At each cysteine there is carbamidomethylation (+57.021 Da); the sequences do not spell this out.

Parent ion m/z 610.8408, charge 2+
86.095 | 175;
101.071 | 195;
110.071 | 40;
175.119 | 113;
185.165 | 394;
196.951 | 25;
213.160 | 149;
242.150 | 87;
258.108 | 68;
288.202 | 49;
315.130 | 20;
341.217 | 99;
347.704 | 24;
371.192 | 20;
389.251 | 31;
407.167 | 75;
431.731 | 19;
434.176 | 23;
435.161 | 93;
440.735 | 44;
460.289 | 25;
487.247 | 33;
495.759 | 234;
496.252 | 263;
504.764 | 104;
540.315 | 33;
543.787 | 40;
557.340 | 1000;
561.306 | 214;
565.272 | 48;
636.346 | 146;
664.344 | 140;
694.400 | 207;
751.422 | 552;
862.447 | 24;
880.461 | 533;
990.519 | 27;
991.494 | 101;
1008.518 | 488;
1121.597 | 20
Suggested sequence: VLQEGHPATLR
Estimated confidence: high
Molecular formula: C53H89N17O16
Error: -0.2 ppm
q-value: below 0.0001
From protein: Cytoskeleton assembly control protein SLA2 (SMACR_05400, A0A8S8ZMF4)
Residues: 78-88
Measured neutral mass: 1219.667 Da
Peak labels: y5 557.340 | y7 751.422 | y8 880.461 | y9 1008.518 | a2 185.165 | y9-NH3²⁺ 496.252 | y9-H2O²⁺ 495.759 | y10²⁺ 561.306 | y6 694.400 | imm. Q 101.071 | imm. L/I 86.095 | b2 213.160 | a6 636.346 | b6 664.344 | y1 175.119 | y9²⁺ 504.764 | y9-NH3 991.494 | b3 341.217 | LQ internal 242.150 | QE internal 258.108 | y2 288.202 | y8²⁺ 440.735 | imm. H 110.071 | y5-NH3 540.315 | y3 389.251 | y9-H2O 990.519 | y4 460.289 | y8-H2O 862.447 | y6²⁺ 347.704 | y10 1121.597 | QEG internal 315.130 | LQE internal 371.192 | y8-H2O²⁺ 431.731

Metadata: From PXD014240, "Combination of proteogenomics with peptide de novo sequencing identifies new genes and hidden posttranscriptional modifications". Species: Sordaria macrospora. Experimental condition: strain: R19027 (wild type); genotype: wild type; genome: PRJNA391581; material: mycelium; time: 7 days; medium: BMM liquid medium; method: trypsin digestion, pH 8. Enzyme used for proteolysis: trypsin.